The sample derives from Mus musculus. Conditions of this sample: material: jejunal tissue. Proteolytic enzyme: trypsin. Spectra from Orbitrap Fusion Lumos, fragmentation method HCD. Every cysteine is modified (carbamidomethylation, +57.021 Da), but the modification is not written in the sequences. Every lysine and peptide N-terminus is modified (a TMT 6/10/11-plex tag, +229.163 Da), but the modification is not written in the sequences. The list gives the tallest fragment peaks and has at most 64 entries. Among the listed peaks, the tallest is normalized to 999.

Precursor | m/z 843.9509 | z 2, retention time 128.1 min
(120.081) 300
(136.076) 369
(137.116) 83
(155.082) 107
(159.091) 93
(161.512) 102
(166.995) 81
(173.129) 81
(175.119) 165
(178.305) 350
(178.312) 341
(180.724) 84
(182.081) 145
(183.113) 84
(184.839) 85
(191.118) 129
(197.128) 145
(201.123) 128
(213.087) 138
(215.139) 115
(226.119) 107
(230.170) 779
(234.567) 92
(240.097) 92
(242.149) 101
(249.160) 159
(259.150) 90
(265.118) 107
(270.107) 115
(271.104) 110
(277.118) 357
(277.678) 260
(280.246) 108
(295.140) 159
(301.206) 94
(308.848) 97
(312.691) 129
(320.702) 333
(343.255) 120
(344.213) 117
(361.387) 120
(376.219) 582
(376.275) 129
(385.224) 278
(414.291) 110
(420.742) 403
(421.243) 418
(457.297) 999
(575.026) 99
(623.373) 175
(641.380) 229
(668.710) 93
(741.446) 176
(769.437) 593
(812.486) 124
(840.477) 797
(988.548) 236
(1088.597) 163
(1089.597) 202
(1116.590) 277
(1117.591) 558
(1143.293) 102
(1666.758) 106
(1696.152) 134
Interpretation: GGLPSQAFEYILY
Probability: 0.99
Chemical formula: C78[13C]4H120N15[15N]O22; Matched intensity: 40%; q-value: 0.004; From protein: Pro-cathepsin H (Ctsh, P49935); Cleavage: one end was not made by the enzyme; Residues whose order the peaks leave open: G1-G2, P4-S5, F8-E9, Y10-L12
Assignments: b3 (457.30), b7 (840.48), tag ion (230.17), b6 (769.44), Y immonium (136.08), F immonium (120.08), b9 (1116.59), b5 (641.38), a9 iso1 (1089.60), a6 (741.45), b5-H2O (623.37), a9 (1088.60), y1 (182.08), a7 (812.49), b2 (344.21)